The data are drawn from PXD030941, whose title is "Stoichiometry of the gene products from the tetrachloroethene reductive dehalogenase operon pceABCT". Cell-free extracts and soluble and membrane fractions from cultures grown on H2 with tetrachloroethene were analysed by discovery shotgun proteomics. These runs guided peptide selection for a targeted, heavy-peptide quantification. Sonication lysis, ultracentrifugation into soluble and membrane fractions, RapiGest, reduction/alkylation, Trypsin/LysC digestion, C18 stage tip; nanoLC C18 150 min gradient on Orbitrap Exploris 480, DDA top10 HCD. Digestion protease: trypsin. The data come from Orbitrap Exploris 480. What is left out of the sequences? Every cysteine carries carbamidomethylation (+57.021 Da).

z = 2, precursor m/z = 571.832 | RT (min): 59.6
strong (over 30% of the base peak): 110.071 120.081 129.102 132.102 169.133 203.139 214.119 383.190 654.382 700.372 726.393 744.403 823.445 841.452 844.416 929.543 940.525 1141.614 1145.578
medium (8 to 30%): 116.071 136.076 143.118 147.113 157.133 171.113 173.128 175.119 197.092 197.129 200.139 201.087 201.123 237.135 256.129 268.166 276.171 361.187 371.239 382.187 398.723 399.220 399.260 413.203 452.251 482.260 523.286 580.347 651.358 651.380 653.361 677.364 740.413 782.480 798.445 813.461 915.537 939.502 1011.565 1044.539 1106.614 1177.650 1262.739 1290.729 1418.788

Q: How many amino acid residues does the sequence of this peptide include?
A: 11 residues.

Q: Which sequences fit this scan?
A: {"VNFKPGTPVAL": "almost certain"}

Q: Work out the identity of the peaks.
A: 120.08 immonium F, 132.10 y1, 143.12 internal-VA-CO, 169.13 internal-PV-CO, 171.11 internal-VA, 197.09 b2-NH3, 197.13 internal-PV, 203.14 y2, 214.12 b2, 256.13 internal-PGT, 268.17 internal-PVA, 276.17 internal-FK, 361.19 b3, 399.26 y4, 452.25 internal-PGTPV, 523.29 internal-PGTPVA, 654.38 y7, 726.39 b7-H2O, 744.40 b7, 782.48 y8, 813.46 a8, 823.45 b8-H2O, 841.45 b8, 929.54 y9, 940.53 b9, 1011.57 b10

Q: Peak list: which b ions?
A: b2, b3, b7, b8, b9 and b10.

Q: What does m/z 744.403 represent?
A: m/z 744.403 is assigned as b7, that is, the first 7 residues (VNFKPGT), charge 1+.